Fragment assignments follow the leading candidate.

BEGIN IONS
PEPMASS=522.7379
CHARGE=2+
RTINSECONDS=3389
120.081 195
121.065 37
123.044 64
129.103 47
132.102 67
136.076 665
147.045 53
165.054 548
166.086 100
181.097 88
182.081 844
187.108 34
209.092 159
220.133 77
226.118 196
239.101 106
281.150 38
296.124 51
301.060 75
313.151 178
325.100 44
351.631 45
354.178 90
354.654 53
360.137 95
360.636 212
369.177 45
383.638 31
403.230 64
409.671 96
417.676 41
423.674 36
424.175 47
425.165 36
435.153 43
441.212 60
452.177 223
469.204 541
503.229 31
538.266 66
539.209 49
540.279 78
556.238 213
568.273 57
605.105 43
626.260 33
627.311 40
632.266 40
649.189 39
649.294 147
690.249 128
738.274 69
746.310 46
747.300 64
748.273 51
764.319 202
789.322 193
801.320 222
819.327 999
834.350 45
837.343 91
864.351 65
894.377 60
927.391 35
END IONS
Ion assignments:
182.081 → y(1)+ +Y
281.150 → y(2)+ +V
209.092 → b(2)+ +(-17.03)-QP
296.124 → b(3)+ +S
649.294 → b(6)+ +PQQ
764.319 → b(7)+ +D
503.229 → b(5)-H2O+
632.266 → b(6)-NH3+
746.310 → b(7)-H2O+
747.300 → b(7)-NH3+
181.097 → a(2)+
313.151 → int. SPQ
354.178 → int. PQQ
441.212 → int. SPQQ
469.204 → int. PQQD
538.266 → int. PSPQQ
568.273 → int. PQQDV
136.076 → Y immonium
First choice: (-17.03)-QPSPQQDVY, probability 0.99
Formula: C46H65N11O17
Precursor error: +5.0 ppm
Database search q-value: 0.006
Source protein: AT-rich interactive domain-containing protein 1A (ARID1A, O14497)
Location: 1420-1428
Observed mass: 1043.461 Da

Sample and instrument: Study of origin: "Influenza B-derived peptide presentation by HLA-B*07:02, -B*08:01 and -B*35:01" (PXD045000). This sample is of Homo sapiens origin. Experimental condition: strain: C1R.B*35:01; material: B-lymphoblastoid cells; genotype: transfected with HLA-B*35:01; treatment: uninfected; extract: HLA class I peptides immunopurified with W6/32 antibody; fraction: pool 7. Protease digestion: not performed. Instrument used: Q Exactive.